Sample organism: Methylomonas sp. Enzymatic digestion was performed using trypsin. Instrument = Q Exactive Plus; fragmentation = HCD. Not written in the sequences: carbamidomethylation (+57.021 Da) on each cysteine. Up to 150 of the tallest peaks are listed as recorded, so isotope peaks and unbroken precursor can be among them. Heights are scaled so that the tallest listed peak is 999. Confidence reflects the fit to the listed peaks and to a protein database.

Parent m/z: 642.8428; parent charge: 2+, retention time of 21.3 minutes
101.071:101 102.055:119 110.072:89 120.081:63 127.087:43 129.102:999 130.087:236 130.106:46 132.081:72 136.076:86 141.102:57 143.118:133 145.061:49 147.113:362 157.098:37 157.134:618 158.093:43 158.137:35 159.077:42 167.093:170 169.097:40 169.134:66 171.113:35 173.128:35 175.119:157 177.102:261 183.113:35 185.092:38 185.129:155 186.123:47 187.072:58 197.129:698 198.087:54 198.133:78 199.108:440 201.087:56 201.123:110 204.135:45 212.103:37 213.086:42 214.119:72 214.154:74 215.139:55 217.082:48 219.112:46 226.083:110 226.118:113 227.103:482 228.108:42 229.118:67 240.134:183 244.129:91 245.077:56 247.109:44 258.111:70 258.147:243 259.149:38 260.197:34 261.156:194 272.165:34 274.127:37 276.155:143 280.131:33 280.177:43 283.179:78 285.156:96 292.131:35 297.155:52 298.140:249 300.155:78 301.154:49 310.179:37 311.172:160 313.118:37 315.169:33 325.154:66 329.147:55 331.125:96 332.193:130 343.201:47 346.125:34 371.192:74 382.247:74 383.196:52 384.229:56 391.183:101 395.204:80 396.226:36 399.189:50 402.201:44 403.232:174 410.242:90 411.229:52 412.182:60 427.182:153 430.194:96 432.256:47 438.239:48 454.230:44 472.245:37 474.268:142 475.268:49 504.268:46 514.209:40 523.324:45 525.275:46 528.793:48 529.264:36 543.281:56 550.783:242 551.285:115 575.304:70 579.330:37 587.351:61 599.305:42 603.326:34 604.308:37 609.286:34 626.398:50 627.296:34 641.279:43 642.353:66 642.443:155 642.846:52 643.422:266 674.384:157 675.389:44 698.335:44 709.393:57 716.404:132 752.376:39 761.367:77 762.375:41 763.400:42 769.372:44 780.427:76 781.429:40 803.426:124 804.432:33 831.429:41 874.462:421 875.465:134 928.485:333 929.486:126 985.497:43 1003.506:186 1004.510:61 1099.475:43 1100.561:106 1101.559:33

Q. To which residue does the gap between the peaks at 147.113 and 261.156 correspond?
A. Taking the difference yields 114.043, in agreement with asparagine (N), residue mass 114.043.

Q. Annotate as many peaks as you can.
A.
  147.113 y1+
  261.156 y2+
  332.193 y3+
  403.232 y4+
  474.268 y5+
  587.351 y6+
  674.384 y7+
  803.426 y8+
  874.462 y9+
  1003.506 y10+
  1100.561 y11+
  550.783 y11++
  185.129 b2+
  411.229 b4+
  698.335 b7+
  129.102 y1-H2O+
  130.087 y1-NH3+
  244.129 y2-NH3+
  315.169 y3-NH3+
  985.497 y10-H2O+
  157.134 a2+
  642.846 precursor++
  214.119 AAA internal
  280.131 PEA-H2O internal
  298.140 PEA internal
  427.182 PEAE internal
  627.296 PEAESL internal
  102.055 imm. E
  130.106 y1-H2O+ isotope
  158.137 a2+ isotope
  475.268 y5+ isotope
  551.285 y11++ isotope
  675.389 y7+ isotope
  804.432 y8+ isotope
  875.465 y9+ isotope
  1004.510 y10+ isotope
  1101.559 y11+ isotope

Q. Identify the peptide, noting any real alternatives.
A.
1) ALPEAESLAAANK - near certain, 99%

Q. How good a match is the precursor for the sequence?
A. Referenced to the computed m/z of 642.8433, the error is -0.8 ppm.

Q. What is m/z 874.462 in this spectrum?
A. Identity of m/z 874.462: y9+ - the last 9 residues (AESLAAANK), charge 1+.